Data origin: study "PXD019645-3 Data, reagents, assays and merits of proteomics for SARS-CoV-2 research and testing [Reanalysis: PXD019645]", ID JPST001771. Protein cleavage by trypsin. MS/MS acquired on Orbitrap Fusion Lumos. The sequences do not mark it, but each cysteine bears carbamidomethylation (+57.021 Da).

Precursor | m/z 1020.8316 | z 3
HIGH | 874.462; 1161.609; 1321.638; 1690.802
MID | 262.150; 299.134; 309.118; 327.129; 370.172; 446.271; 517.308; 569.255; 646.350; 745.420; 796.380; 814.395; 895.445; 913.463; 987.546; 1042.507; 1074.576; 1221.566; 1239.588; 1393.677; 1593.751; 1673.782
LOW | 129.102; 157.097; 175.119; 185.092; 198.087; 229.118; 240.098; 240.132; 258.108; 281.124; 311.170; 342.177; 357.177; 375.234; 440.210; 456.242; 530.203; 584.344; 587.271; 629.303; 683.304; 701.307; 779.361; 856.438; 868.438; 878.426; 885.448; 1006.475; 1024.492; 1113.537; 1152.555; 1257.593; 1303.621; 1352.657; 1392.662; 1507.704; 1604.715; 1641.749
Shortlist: {"EAEKENLVEQSIPSNACSSLEVEAAISR": 0.99}
Modified residues: only the fixed ones
Calculated mass: 3059.4717 Da
Error: +0.4 ppm
Matched intensity: 84%
Bonds covered: 20 of 27
Interpreted peaks: 1690.802 [y16]; 1321.638 [y12]; 1161.609 [y11]; 874.462 [y8]; 1074.576 [y10]; 745.420 [y7]; 517.308 [y5]; 646.350 [y6]; 987.546 [y9]; 370.172 [PSNA internal]; 913.463 [b8]; 814.395 [b7]; 895.445 [b8-H2O]; 1673.782 [y16-NH3]; 796.380 [b7-H2O]; 299.134 [PSN internal]; 1042.507 [b9]; 1239.588 [b11-H2O]; 446.271 [y4]; 1593.751 [y15]; 262.150 [y2]; 569.255 [b5-H2O]; 281.124 [PSN-H2O internal]; 240.098 [EQ-H2O internal]; 175.119 [y1]; 530.203 [PSNAC internal]; 1024.492 [b9-H2O]; 1352.657 [b12-H2O]; 701.307 [b6]; 375.234 [y3]; 587.271 [b5]; 1257.593 [b11]; 185.092 [PS internal]; 440.210 [b4-H2O]; 683.304 [b6-H2O]; 1152.555 [b10-H2O]; 258.108 [EQ internal]; 629.303 [b11++]; 1303.621 [y12-H2O]; 456.242 [ENLV internal]; 357.177 [ENL internal]; 157.097 [PS-CO internal]; 229.118 [VE internal]